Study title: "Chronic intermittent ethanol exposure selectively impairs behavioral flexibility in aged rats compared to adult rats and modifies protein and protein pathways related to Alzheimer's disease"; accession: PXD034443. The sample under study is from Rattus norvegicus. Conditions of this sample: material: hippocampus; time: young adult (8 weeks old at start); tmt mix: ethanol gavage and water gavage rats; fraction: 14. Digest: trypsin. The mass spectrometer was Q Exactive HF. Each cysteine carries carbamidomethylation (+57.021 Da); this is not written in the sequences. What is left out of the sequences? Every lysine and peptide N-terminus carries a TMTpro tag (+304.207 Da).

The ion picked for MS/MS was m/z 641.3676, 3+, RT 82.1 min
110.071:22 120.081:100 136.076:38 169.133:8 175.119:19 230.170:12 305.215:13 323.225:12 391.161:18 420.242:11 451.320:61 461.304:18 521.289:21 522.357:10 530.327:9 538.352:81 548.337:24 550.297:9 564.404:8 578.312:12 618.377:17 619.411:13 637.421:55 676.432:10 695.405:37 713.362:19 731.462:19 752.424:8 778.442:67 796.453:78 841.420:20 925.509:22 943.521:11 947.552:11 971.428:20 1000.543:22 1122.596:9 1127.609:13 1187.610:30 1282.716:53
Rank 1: GVSFTFGADVVSK (0.99)
PTMs: only the fixed ones | Theoretical neutral mass: 1921.0806 Da | Mass error: +0.2 ppm | Share of listed intensity explained: 60% | Cleavages seen: 9 of 12 | Neutral mass: 1921.081 Da
Explained peaks: imm F 120.081, y_2 538.352, b_5 796.453, b_5-H2O 778.442, y_1 451.320, y_3 637.421, b_4 695.405, b_3 548.337, b_6-H2O 925.509, b_7 1000.543, internal-FGAD 391.161, b_2 461.304, cleaved tag 305.215, y_3-H2O 619.411, b_6 943.521, b_3-H2O 530.327